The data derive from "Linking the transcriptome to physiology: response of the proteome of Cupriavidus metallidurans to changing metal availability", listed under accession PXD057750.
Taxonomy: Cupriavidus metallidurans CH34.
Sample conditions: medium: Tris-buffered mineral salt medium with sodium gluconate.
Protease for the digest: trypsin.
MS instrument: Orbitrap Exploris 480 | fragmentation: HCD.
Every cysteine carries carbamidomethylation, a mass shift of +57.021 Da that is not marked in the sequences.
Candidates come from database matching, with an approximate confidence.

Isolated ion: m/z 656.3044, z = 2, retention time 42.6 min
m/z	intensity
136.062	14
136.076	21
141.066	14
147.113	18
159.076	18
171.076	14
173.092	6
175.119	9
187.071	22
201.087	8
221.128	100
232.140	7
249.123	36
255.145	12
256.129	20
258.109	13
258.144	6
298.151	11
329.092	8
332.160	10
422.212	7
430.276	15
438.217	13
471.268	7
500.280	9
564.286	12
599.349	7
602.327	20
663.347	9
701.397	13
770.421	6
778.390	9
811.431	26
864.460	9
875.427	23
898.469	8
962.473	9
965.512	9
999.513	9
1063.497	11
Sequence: EGCTYVGDGVVR
Assignment confidence: 99%
Modified residues: only the fixed ones
Error: +1.3 ppm
Matched intensity: 24%
Bond coverage: 7 of 11
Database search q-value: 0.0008
Protein match: 3-methylmercaptopropionyl-CoA dehydrogenase (Rmet_0385, Q1LRF5)
Organism: Cupriavidus metallidurans
Measured neutral mass: 1310.594 Da
Residues the ladder does not order: E1-G2, G7-D8, G9-V11
Identified fragments:
y1 175.119
y4 430.276
y6 602.327
y7 701.397
y8 864.460
y9 965.512
b2 187.071
b3-18 329.092
a2 159.076
Imm-Y 136.076